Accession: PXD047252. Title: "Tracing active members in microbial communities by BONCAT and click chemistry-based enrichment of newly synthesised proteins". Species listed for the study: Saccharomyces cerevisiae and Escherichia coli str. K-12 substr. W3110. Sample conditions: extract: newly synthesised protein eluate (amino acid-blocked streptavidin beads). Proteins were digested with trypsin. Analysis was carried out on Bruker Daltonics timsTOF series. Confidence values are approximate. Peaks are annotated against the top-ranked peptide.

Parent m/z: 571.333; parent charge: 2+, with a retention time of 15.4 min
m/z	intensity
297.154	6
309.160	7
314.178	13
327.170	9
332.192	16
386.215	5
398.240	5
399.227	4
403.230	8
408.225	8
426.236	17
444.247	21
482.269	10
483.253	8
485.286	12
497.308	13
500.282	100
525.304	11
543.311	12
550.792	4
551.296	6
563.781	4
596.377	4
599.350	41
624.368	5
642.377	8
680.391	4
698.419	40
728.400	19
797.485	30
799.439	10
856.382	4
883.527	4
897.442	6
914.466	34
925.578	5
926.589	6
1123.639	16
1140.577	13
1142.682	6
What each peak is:
* 332.192 = y3+ +QGK
* 403.230 = y4+ +A
* 500.282 = y5+ +P
* 599.350 = y6+ +V
* 698.419 = y7+ +V
* 797.485 = y8+ +V
* 925.578 = y9+ +K
* 444.247 = b4+
* 543.311 = b5+ +V
* 642.377 = b6+ +V
* 483.253 = y5-NH3+
* 327.170 = b3-H2O+
* 426.236 = b4-H2O+
* 525.304 = b5-H2O+
* 624.368 = b6-H2O+
* 297.154 = internal-PAQ
* 926.589 = y9+ M+1
Likeliest peptide: ESKVVVPAQGK - 99%
Modifications: none; Theoretical neutral mass: 1140.6503 Da; Share of listed intensity explained: 62%; Bond coverage: 7 of 10; Source protein: Isocitrate dehydrogenase [NADP] (icd, P08200); Position in protein: 2-12; Protein's organism: Escherichia coli